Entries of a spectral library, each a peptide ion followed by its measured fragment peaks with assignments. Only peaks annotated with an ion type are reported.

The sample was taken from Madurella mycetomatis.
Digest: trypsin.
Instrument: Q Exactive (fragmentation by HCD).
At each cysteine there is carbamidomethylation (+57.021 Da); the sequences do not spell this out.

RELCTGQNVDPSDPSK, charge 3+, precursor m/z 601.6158
147.11: 286 (y1), 185.09: 218 (int(PS)), 234.14: 206 (y2), 286.15: 172 (b2), 300.12: 265 (int(DPS))
313.19: 130 (y3-H2O), 331.20: 999 (y3), 371.24: 178 (a3), 399.24: 283 (b3), 559.27: 240 (b4)
630.31: 947 (y6), 660.31: 282 (b5), 717.34: 266 (b6), 745.34: 189 (y7), 817.40: 213 (a7)
845.40: 258 (b7), 931.45: 190 (a8), 959.44: 398 (b8)
Conf.: firm

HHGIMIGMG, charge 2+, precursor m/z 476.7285
189.07: 239 (y2-H2O), 207.08: 192 (y2), 275.12: 999 (b2), 314.14: 537 (b3-H2O), 332.15: 337 (b3)
417.23: 245 (a4), 445.23: 611 (b4), 576.27: 752 (b5), 746.38: 277 (b7)
Conf.: firm

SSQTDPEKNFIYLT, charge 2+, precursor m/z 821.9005
215.14: 469 (y2-H2O), 233.15: 363 (y2), 285.12: 215 (b3-H2O), 345.14: 224 (int(QTD)), 355.20: 724 (int(PEK))
375.20: 253 (int(NFI)), 469.24: 354 (int(PEKN)), 519.20: 276 (b5), 616.31: 677 (int(PEKNF)), 729.39: 968 (int(PEKNFI))
745.30: 261 (b7), 873.39: 226 (b8), 969.42: 301 (b9-H2O), 987.44: 817 (b9), 1106.51: 297 (a10)
1134.51: 999 (b10)
Conf.: firm

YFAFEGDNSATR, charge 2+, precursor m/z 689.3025
175.12: 223 (y1), 191.12: 184 (int(FA-CO)), 219.11: 161 (int(FA)), 249.12: 118 (int(FE-CO)), 277.12: 106 (int(FE))
283.14: 999 (a2), 311.14: 528 (b2), 382.17: 96 (b3), 548.28: 598 (y5), 720.33: 536 (y7)
831.37: 214 (y8-H2O), 849.37: 424 (y8), 996.44: 383 (y9), 1067.47: 680 (y10)
Conf.: good